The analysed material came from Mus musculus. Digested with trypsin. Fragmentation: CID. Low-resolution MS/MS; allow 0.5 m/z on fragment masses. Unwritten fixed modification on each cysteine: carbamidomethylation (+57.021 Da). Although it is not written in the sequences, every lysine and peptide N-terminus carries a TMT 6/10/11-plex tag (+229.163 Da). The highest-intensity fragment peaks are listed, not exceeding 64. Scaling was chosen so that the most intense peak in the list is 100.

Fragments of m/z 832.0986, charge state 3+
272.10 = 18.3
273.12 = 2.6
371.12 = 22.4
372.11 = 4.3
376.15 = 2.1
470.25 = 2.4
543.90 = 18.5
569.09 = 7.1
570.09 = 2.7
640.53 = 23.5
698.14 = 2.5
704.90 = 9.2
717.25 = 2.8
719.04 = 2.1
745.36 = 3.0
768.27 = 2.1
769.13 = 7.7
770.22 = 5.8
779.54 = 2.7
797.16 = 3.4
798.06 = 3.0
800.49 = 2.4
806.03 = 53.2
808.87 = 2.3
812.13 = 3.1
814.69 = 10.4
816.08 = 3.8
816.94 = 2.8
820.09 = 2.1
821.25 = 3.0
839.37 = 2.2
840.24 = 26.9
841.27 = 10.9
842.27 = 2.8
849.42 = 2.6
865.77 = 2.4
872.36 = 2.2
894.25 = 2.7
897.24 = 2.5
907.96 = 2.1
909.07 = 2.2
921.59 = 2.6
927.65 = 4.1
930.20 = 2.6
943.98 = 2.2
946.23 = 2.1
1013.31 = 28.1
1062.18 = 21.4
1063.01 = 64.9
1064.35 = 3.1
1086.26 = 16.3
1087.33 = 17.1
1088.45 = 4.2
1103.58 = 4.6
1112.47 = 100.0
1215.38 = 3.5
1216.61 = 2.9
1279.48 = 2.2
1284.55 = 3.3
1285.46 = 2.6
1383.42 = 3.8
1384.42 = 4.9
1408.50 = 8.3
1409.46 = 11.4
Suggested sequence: TGYFAAPTQLEPEDQFVVPR
P(correct): 99%
Modified residues: only the fixed ones | Precursor error: -0.1 ppm | Intensity explained: 61% | Bonds covered: 9 of 19 | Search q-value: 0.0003 | Species: Mus musculus | Neutral mass: 2493.274 Da
Marked peaks:
272.10,y2
371.12,y3
372.11,y3 isotope
470.25,y4
543.90,y9++
640.53,b10++
698.14,b4
704.90,b11++
745.36,y6
769.13,b5
840.24,b6
841.27,b6 isotope
1013.31,b16++
1063.01,b17++
1086.26,y9
1112.47,b18++
1215.38,y10
1279.48,b10
1408.50,b11